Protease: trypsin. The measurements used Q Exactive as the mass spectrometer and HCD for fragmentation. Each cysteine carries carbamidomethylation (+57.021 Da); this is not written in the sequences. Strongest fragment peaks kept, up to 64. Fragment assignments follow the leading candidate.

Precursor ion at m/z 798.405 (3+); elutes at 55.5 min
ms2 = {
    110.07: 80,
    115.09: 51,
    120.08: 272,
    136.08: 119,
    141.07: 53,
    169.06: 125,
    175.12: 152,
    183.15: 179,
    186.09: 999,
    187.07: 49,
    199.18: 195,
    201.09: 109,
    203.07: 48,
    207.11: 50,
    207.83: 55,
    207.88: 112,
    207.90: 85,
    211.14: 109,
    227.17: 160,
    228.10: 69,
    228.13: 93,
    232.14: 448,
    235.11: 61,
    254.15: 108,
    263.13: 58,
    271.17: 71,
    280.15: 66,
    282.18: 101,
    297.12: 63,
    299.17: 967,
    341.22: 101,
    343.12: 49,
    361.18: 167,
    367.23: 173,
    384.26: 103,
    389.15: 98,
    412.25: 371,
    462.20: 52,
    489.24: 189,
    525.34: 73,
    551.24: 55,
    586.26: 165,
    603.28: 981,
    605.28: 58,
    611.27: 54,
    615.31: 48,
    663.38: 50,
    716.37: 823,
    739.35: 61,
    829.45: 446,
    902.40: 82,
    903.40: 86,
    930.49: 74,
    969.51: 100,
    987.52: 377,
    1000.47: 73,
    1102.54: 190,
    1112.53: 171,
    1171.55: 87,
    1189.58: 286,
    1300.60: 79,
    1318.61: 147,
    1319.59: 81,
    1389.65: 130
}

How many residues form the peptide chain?
A total of 23 residues.

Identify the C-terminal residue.
Arginine, symbol R.

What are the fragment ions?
[(186.09, "b2"), (603.28, "y5"), (299.17, "b3"), (716.37, "y6"), (232.14, "y2"), (829.45, "y7"), (987.52, "y9"), (412.25, "b4"), (1189.58, "y11"), (120.08, "immonium F"), (199.18, "internal LI-CO"), (1102.54, "y10"), (489.24, "y4"), (361.18, "y3"), (586.26, "y5-NH3"), (227.17, "internal LI"), (175.12, "y1"), (1318.61, "y12"), (1389.65, "y13"), (169.06, "b2-NH3"), (201.09, "internal AE"), (384.26, "a4"), (341.22, "internal NLI"), (969.51, "y9-H2O"), (228.13, "internal NL"), (1300.60, "y12-H2O"), (930.49, "y8"), (525.34, "b5"), (271.17, "a3"), (235.11, "internal SF"), (207.11, "internal SF-CO"), (187.07, "internal EG"), (203.07, "internal SD")]

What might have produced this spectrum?
ANLILSSASFAESDGTLINQEGR
How sure: secure